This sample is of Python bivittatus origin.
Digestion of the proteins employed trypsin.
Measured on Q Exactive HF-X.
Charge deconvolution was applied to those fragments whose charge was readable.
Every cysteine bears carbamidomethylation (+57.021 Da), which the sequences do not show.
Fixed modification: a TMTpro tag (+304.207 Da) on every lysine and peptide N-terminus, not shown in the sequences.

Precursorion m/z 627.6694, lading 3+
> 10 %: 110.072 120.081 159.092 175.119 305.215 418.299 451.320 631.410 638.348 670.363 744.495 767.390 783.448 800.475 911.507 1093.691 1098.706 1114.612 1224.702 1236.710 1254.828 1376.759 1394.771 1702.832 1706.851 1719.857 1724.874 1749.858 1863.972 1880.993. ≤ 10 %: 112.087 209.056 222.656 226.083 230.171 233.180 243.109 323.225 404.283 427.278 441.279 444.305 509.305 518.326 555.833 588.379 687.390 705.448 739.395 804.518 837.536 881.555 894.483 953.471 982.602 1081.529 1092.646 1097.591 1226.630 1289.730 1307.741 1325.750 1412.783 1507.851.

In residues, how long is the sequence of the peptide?
The peptide is 12 residues long.

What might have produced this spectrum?
GFEEWQLNEIRR 0.99

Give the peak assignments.
- parent, 1880.993
- b4, 767.390
- y1, 175.119
- W immonium, 159.092
- y8, 1114.612
- b3, 638.348
- y6-NH3, 783.448
- y5-NH3, 670.363
- y7-NH3, 911.507
- F immonium, 120.081
- y6, 800.475
- whole tag, 305.215
- b2, 509.305
- y8-NH3, 1097.591
- b5, 953.471
- R-NH3 immonium, 112.087
- y3^2+, 222.656
- y9-NH3, 1226.630
- a4, 739.395
- b6, 1081.529
- y5, 687.390
- y3-NH3, 427.278
- y3, 444.305

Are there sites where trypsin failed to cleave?
Cleavage was missed after R11, for a total of 1.

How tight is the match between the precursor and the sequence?
Referenced to the computed m/z of 627.6695, the error is -0.1 ppm.

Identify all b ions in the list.
b2, b3, b4, b5 and b6.